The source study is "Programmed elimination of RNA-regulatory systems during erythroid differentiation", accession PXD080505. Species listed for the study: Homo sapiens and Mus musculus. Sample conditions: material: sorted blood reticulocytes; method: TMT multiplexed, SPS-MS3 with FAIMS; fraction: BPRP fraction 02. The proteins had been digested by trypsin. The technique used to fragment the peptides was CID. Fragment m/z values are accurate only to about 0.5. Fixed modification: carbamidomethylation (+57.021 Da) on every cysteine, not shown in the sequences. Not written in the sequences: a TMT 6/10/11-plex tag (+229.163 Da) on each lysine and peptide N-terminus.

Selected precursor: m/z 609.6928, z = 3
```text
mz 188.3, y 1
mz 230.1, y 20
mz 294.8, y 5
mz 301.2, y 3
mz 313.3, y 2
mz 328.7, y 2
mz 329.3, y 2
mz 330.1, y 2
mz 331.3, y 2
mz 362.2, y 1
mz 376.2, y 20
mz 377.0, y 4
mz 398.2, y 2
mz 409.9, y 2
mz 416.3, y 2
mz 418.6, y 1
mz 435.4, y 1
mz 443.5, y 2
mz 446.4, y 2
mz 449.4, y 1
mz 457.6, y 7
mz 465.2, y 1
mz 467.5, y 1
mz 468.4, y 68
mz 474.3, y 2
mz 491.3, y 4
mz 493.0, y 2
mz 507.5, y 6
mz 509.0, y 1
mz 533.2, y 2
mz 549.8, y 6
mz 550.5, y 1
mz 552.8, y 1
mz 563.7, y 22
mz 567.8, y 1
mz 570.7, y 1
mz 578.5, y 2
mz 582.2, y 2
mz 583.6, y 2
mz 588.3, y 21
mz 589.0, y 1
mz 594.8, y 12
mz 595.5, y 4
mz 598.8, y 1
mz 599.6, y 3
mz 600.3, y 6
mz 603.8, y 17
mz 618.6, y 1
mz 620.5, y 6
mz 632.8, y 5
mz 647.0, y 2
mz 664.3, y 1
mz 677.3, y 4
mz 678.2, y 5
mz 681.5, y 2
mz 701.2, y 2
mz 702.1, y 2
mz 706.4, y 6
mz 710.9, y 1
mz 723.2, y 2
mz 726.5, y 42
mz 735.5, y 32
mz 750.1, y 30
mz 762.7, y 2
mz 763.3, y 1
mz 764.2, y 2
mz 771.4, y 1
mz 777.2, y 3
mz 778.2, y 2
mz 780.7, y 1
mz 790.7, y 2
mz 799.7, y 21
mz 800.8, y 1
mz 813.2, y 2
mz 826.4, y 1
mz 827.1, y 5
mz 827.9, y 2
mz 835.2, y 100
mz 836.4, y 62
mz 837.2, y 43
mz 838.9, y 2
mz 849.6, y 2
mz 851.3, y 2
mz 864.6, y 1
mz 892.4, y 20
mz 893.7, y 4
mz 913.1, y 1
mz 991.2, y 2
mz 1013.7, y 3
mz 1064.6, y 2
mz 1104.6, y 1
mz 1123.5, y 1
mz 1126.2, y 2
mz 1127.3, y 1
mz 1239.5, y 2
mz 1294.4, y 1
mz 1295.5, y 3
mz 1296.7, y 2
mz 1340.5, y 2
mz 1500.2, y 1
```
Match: no confident match
Precursor neutral mass: 1826.057 Da